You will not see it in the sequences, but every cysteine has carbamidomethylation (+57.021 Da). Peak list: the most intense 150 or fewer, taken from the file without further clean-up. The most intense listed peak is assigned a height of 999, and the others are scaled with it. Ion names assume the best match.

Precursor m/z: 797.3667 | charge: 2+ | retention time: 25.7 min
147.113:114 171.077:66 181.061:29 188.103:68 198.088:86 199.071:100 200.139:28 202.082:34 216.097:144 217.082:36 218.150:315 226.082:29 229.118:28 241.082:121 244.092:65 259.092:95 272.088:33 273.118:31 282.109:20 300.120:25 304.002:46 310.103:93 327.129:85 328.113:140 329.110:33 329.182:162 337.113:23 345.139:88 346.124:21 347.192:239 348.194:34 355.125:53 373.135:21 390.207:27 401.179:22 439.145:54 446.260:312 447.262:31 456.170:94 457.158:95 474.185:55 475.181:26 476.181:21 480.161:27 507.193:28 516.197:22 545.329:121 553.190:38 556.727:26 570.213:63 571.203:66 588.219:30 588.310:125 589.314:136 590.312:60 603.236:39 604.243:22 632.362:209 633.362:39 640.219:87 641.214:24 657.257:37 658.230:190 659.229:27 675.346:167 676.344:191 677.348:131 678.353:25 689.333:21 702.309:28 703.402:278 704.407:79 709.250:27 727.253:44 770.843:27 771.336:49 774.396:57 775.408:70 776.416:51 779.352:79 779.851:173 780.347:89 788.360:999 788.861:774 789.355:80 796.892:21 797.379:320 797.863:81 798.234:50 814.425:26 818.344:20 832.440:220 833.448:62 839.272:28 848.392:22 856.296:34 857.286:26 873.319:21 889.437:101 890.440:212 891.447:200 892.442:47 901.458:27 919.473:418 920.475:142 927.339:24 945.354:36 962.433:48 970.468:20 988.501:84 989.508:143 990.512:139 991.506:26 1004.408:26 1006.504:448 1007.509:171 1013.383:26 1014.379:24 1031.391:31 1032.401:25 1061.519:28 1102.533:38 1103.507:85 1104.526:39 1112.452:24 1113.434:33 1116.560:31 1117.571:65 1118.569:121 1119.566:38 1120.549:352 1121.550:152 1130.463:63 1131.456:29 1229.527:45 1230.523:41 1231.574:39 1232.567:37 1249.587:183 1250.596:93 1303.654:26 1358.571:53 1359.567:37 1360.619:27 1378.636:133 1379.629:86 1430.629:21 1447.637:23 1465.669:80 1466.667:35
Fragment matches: 147.11 y1, 188.10 a2, 198.09 b2-H2O, 199.07 b2-NH3, 200.14 y2-H2O, 202.08 int. NS, 216.10 b2, 217.08 int. SE, 218.15 y2, 226.08 int. EN-H2O, 229.12 int. VE, 241.08 int. EE-H2O, 244.09 int. EN, 259.09 int. EE, 327.13 b3-H2O, 328.11 b3-NH3, 329.18 y3-H2O, 345.14 b3, 346.12 int. SEE, 347.19 y3, 348.19 y3 13C, 355.13 int. EEN-H2O, 373.14 int. EEN, 446.26 y4, 447.26 y4 13C, 456.17 b4-H2O, 457.16 b4-NH3, 474.19 b4, 545.33 y5, 570.21 b5-H2O, 571.20 b5-NH3, 588.22 b5, 632.36 y6, 633.36 y6 13C, 658.23 b6-NH3, 659.23 b6-NH3 13C, 703.40 y7, 704.41 y7 13C, 788.36 prec-H2O++, 788.86 prec-H2O++ 13C, 789.36 prec-H2O++ 13C2, 814.43 y8-H2O, 832.44 y8, 833.45 y8 13C, 873.32 b8-H2O, 901.46 y9-H2O, 919.47 y9, 920.48 y9 13C, 988.50 y10-H2O, 1006.50 y10, 1007.51 y10 13C, 1031.39 b10-H2O, 1032.40 b10-H2O 13C, 1102.53 y11-H2O, 1120.55 y11, 1121.55 y11 13C, 1130.46 b11-H2O, 1229.53 b12-H2O, 1230.52 b12-H2O 13C, 1231.57 y12-H2O, 1249.59 y12, 1250.60 y12 13C, 1358.57 b13-H2O, 1359.57 b13-H2O 13C, 1360.62 y13-H2O, 1378.64 y13, 1379.63 y13 13C, 1465.67 y14, 1466.67 y14 13C
Candidate: QSEENSSEASVVEAK (prob. 99%)
Mods: none; Calculated monoisotopic mass: 1592.7166 Da; Precursor error: +1.4 ppm; Backbone bonds with an ion: 14 of 14; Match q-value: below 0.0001; Source protein: Nesprin-2 (SYNE2, F1MF78); Location: 3222-3236; Residues the ladder does not order: none
Apparently also in the isolation window: DSSGQQVDVSPTSQR [z=2] - 390.21 y3, 475.18 b5, 588.31 y5, 603.24 b6, 675.35 y6, 702.31 b7, 889.44 y8, 1116.56 y10

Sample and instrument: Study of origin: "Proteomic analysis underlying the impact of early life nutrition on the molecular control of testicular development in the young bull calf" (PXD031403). Organism(s): Bos taurus. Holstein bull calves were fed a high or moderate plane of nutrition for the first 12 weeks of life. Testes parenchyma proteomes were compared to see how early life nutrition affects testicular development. Sample conditions: material: testes parenchyma. The proteins were cleaved with trypsin. Peptides were fragmented with HCD and the spectra were recorded on Q Exactive.